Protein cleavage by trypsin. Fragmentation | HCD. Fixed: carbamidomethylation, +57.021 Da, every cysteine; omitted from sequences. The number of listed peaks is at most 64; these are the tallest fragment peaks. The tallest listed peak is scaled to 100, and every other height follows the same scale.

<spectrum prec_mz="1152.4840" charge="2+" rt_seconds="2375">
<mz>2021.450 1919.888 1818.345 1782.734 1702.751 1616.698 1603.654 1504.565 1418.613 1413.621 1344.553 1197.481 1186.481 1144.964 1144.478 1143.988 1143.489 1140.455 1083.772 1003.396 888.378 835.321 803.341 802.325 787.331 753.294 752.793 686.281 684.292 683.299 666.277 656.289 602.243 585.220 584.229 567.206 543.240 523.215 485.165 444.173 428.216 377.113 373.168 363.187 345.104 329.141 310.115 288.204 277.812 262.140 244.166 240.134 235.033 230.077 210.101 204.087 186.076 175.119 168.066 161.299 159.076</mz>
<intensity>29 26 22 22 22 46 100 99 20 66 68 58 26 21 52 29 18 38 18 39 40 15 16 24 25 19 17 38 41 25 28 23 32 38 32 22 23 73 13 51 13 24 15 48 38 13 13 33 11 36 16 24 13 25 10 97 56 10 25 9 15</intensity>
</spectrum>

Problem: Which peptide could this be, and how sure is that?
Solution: GTVDNDVVCFGHDTTYCTDK
Chance of being right: 0.99

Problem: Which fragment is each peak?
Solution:
159.076  b2
230.077  internal DN
240.134  b3-H2O
262.140  y2
310.115  internal GHD
345.104  internal DND
363.187  y3
373.168  b4
377.113  internal CTD
428.216  internal NDVV
444.173  internal VDND
523.215  y4
584.229  b6-H2O
585.220  b6-NH3
602.243  b6
683.299  b7-H2O
684.292  b7-NH3
686.281  y5
752.793  y12(2+)
753.294  y12(2+) iso1
787.331  y6
802.325  y13(2+)
888.378  y7
1003.396  y8
1140.455  y9
1143.489  prec-H2O(2+)
1143.988  prec-NH3(2+)
1197.481  y10
1344.553  y11
1504.565  y12
1603.654  y13
1702.751  y14

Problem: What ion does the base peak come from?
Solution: m/z 1603.654 = y13; the last 13 residues (VCFGHDTTYCTDK), charge 1+.

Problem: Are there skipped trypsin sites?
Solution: No, none.